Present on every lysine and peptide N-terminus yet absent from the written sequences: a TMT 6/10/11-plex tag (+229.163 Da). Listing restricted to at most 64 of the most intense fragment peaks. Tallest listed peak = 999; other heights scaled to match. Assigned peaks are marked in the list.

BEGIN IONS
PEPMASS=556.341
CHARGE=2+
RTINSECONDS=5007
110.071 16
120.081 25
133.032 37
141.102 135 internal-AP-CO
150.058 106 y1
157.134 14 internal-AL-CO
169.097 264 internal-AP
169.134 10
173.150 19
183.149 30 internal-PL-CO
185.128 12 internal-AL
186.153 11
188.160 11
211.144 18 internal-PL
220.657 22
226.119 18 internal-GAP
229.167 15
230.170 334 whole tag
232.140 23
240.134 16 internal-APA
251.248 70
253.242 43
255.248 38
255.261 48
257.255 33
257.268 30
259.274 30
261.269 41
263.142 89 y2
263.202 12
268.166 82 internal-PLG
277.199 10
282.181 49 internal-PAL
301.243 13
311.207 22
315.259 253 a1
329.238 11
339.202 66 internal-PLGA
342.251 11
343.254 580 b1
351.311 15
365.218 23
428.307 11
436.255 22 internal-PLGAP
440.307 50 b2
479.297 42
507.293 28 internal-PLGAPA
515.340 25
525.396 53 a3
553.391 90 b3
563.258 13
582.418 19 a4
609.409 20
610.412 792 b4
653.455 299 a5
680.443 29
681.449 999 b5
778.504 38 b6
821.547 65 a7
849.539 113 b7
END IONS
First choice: LPLGAPALM, probability 99%
Modified residues: only the fixed ones; Chemical formula: C49[13C]4H91N10[15N]O12S; Calculated mass: 1110.6674 Da; Explained intensity: 86%; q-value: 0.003; Organism: Pisum sativum; Neutral mass: 1110.667 Da; Specificity: one end was not made by the enzyme

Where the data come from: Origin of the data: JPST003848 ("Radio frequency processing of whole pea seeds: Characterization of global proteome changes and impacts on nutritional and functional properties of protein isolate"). Sample species: Lathyrus oleraceus subsp. oleraceus. Sample details: material: seed protein isolate. Digestion of the proteins employed trypsin. MS used: Q Exactive.